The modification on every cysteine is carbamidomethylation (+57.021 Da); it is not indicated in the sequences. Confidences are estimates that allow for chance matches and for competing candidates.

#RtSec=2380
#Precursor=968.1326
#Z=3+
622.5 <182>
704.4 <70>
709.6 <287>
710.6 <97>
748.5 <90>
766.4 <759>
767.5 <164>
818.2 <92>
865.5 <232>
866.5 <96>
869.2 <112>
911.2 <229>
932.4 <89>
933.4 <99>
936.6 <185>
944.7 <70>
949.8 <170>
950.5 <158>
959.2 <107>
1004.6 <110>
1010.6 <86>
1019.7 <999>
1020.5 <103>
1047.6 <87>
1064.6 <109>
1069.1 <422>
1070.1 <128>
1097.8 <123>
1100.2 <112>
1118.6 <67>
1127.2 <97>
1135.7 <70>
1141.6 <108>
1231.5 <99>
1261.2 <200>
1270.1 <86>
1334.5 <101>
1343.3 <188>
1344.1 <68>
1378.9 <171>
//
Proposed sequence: IVSFDAAGGWNIEEEGYQAVGSGSLFAK (confidence 90%)
PTMs: none | Explained intensity: 68% | Cleavages seen: 13 of 27 | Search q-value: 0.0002 | Organism: Mycobacterium tuberculosis
Labelled peaks:
1019.7  b19^2
766.4  y8
1069.1  b20^2
865.5  y9
911.2  b17-H2O^2
1343.3  b26^2
936.6  y10
622.5  y6
1378.9  b27^2
767.5  y8 M+1
1097.8  b21^2
1100.2  y21^2
1004.6  b10
1064.6  y11
1231.5  b12
866.5  y9 M+1
748.5  y8-H2O
1047.6  y11-NH3
1010.6  b19-H2O^2
704.4  b7
1135.7  y22^2
1118.6  b11

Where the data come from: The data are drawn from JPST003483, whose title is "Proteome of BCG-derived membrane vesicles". Origin (species): Mycobacterium tuberculosis variant bovis BCG. Conditions of this sample: strain: BCG; material: membrane vesicles; extract: SDS-PAGE in-gel tryptic digest. Proteins were subjected to digestion with trypsin. Data acquired on LTQ Orbitrap Velos Pro. Fragments were measured at unit resolution, so match them within 0.5 m/z.